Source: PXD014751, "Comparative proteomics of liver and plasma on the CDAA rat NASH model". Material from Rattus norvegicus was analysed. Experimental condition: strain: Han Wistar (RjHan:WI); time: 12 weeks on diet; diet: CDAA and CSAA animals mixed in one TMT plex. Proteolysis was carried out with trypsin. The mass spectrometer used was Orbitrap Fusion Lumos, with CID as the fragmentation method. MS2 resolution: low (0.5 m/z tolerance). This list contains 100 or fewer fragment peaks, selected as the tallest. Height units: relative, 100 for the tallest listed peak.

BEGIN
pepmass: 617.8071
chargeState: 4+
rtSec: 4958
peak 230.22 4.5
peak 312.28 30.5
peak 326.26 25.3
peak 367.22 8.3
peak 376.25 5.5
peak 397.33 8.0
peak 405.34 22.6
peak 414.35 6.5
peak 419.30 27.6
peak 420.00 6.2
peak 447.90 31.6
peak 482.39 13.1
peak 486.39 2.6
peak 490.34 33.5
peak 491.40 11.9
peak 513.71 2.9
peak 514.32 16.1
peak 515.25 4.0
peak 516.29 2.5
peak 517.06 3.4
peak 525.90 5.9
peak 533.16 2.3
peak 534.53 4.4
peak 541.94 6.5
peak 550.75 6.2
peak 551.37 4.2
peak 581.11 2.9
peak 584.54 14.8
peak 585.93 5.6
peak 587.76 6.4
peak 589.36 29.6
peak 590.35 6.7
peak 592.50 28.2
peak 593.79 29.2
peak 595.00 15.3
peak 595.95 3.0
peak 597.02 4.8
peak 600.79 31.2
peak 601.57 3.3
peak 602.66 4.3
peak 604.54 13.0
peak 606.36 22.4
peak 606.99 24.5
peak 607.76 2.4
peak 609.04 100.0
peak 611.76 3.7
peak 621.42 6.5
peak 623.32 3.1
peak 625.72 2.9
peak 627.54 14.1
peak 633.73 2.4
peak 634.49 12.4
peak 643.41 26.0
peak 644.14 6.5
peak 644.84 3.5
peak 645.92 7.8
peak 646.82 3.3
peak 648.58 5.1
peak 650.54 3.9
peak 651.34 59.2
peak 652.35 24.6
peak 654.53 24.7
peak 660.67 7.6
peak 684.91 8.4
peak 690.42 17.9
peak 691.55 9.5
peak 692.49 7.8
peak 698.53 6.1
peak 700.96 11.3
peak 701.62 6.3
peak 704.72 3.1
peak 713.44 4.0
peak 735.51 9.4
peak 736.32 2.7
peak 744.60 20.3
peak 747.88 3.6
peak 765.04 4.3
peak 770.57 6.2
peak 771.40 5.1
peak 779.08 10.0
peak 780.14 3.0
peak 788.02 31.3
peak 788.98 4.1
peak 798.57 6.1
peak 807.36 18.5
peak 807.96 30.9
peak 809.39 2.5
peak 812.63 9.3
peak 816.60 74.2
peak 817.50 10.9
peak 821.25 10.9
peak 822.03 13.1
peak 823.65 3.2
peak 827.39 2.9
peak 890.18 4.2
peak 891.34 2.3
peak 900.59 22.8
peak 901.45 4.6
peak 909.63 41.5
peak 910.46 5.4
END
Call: (+229.16)-HFHWGSSDGQGSEHTVNK(+229.16)
Confidence in the match: 99%
Mods: a TMT 6/10/11-plex tag on the N-terminus and a TMT 6/10/11-plex tag on K18
Chemical formula: C102[13C]8H160N30[15N]2O33
Matched intensity: 46%
Bonds covered: 14 of 17
Neutral mass: 2467.199 Da
Cleavage: one end was not made by the enzyme
Order not fixed by the main ion series: G9-Q10, G11-E13
Peak identities:
376.25,y1
490.34,y2
589.36,y3
690.42,y4
827.39,y5
643.41,y10++
700.96,y11++
744.60,y12++
788.02,y13++
816.60,y14++
909.63,y15++
367.22,b1
514.32,b2
651.34,b3
326.26,b3++
419.30,b4++
447.90,b5++
592.50,b8++
684.91,b10++
821.25,b13++
593.79,b14+++
627.54,b15+++
623.32,a3
515.25,b2 isotope
590.35,y3 isotope
652.35,b3 isotope
691.55,y4 isotope